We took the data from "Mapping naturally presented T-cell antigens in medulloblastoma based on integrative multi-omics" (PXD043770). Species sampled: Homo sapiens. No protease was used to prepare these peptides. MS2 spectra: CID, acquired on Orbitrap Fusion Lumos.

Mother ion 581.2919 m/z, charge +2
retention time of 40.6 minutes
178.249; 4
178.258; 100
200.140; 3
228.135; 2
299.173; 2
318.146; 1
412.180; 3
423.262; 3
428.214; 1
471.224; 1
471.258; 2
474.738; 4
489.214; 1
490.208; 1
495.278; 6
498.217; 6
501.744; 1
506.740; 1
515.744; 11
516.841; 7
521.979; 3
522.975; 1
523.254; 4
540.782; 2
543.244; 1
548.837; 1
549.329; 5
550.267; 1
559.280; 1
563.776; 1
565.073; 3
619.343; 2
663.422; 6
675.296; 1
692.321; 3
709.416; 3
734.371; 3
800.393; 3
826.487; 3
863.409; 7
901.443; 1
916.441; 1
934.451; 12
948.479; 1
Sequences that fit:
1) NLAEDTRTEL	firm, 99%
Molecular formula: C47H80N14O20
Precursor error: +1.6 ppm
Explained intensity: 22%
Protein match: Kinesin-associated protein 3 (KIFAP3, Q92845)
Residues: 288-297
Identified fragments: y8 (934.45) | b9++ (515.74) | y7 (863.41) | b7 (800.39) | a2 (200.14) | y6 (734.37) | y5 (619.34) | b3 (299.17) | b2 (228.14) | b9-H2O++ (506.74) | b4 (428.21) | b5 (543.24) | b8 (901.44) | y8-H2O (916.44)